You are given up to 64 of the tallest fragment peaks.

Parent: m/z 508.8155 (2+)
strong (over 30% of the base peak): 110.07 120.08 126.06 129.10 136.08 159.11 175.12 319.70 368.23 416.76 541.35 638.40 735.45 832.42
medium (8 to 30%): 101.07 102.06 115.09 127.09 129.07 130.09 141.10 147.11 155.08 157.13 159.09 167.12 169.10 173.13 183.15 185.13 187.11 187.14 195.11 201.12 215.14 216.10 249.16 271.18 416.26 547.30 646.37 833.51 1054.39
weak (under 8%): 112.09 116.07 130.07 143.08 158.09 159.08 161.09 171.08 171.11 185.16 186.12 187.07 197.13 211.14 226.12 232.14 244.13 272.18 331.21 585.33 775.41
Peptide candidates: {"LAPPPPIVGR": "99%"}
Modified residues: none
Theoretical neutral mass: 1015.6179 Da
Error: -1.4 ppm
Bonds covered: 7 of 9
Taxon: Drosophila melanogaster
Measured neutral mass: 1015.616 Da
Peaks accounted for:
175.12 → y1
232.14 → y2
331.21 → y3
541.35 → y5
271.18 → y5++
638.40 → y6
319.70 → y6++
735.45 → y7
368.23 → y7++
416.76 → y8++
185.13 → b2
158.09 → y1-NH3
167.12 → b2-H2O
157.13 → a2
112.09 → imm R-NH3

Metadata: The specimen is from Drosophila melanogaster. Proteolytic enzyme: trypsin. Instrument: Q Exactive (fragmentation by HCD).